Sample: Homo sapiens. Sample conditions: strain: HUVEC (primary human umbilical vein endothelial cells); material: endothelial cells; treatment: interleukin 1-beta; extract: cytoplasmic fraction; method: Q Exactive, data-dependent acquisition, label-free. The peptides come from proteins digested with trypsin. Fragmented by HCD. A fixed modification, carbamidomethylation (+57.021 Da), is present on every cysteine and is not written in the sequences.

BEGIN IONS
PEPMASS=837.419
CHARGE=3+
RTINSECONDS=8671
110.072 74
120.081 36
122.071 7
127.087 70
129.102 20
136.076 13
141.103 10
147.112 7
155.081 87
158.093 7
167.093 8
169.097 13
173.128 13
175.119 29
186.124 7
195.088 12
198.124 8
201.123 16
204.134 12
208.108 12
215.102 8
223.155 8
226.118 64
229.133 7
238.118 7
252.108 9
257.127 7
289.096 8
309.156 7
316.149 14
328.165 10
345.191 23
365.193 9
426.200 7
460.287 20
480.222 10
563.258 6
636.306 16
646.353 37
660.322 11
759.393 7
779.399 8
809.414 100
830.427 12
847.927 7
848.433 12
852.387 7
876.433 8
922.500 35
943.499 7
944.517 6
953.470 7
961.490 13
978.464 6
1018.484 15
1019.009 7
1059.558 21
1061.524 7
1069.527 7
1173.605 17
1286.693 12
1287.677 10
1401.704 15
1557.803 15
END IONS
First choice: GPAFTN(+0.98)GLGHGVDLNHIYGETLAR
Confidence: 99%
Close rivals: nothing close
Modifications: deamidation on N6 | Formula: C111H168N32O35 | Theoretical neutral mass: 2509.2350 Da | Bond coverage: 17 of 23 | Organism: Homo sapiens | Observed mass: 2509.235 Da
Interpreted peaks: y7 at 809.414, b2 at 155.081, Imm-H at 110.072, a2 at 127.087, b3 at 226.118, y6 at 646.353, Imm-F at 120.081, y8 at 922.500, y1 at 175.119, y9 at 1059.558, y4 at 460.287, y10 at 1173.605, y14 at 1557.803, y12 at 1401.704, int(PA) at 169.097, y18^2+ at 961.490, Imm-Y at 136.076, y15^2+ 13C at 848.433, b3-H2O at 208.108, y11 at 1286.693, int(GH) at 195.088, b14-H2O^2+ at 660.322, int(DLNH) at 480.222, int(PA-CO) at 141.103, int(NH) at 252.108, int(LNH) at 365.193, a3 at 198.124, y14^2+ at 779.399, int(VD) at 215.102, int(GH-CO) at 167.093, y16^2+ at 876.433, y1-NH3 at 158.093, y15^2+ at 847.927, y20^2+ at 1069.527, y2-NH3 at 229.133, y19^2+ at 1019.009